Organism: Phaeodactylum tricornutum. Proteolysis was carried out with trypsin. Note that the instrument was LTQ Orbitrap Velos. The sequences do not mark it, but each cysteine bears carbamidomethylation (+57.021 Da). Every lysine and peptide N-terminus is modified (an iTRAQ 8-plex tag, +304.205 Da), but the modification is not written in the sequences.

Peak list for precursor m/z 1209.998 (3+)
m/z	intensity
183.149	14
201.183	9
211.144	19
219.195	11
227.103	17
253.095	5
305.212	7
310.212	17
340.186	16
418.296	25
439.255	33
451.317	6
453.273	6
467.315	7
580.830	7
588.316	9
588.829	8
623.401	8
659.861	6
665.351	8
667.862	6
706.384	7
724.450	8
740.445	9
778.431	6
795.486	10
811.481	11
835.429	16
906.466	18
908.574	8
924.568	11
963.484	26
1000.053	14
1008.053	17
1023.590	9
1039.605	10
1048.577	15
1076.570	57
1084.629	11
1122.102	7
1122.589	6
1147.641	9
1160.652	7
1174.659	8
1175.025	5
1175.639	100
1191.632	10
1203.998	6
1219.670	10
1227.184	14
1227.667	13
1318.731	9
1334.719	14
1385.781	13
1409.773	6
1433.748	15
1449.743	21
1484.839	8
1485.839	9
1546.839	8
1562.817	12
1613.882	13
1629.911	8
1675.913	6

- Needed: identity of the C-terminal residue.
  Lysine, i.e. K.

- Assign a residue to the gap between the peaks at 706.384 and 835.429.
  With a residue mass of 129.043, glutamate (E) matches the gap of 129.045.

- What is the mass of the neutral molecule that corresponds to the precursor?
  3626.972 Da, from (m/z − 1.00728) × 3.

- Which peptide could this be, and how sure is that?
  ICQESGLVPIVEPEILIDGTHDLATTAK
ID confidence: 0.99
Alternatives: none

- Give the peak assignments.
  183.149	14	none
201.183	9	none
211.144	19	none
219.195	11	none
227.103	17	none
253.095	5	none
305.212	7	whole tag
310.212	17	LVP internal
340.186	16	PEI internal
418.296	25	b1
439.255	33	PIVE internal
451.317	6	y1
453.273	6	PEIL internal
467.315	7	none
580.830	7	y8++
588.316	9	none
588.829	8	none
623.401	8	y3
659.861	6	y10++
665.351	8	PIVEPE internal
667.862	6	none
706.384	7	b3
724.450	8	y4
740.445	9	none
778.431	6	none
795.486	10	y5
811.481	11	none
835.429	16	b4
906.466	18	none
908.574	8	y6
924.568	11	none
963.484	26	none
1000.053	14	y16++
1008.053	17	none
1023.590	9	y7
1039.605	10	none
1048.577	15	none
1076.570	57	none
1084.629	11	none
1122.102	7	none
1122.589	6	none
1147.641	9	none
1160.652	7	y8
1174.659	8	none
1175.025	5	none
1175.639	100	none
1191.632	10	b8
1203.998	6	p-H2O+++
1219.670	10	none
1227.184	14	none
1227.667	13	none
1318.731	9	y10
1334.719	14	none
1385.781	13	none
1409.773	6	none
1433.748	15	y11
1449.743	21	none
1484.839	8	none
1485.839	9	none
1546.839	8	y12
1562.817	12	none
1613.882	13	none
1629.911	8	none
1675.913	6	none

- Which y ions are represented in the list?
  y1, y3, y4, y5, y6, y7, y8, y10, y11, y12 and y16.

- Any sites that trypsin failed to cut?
  The peptide contains none.

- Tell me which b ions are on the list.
  b1, b3, b4 and b8.

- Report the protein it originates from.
  Fructose-bisphosphate aldolase (PTTT1_LOCUS32961, A0A8J9TRB0), residues 121 to 148.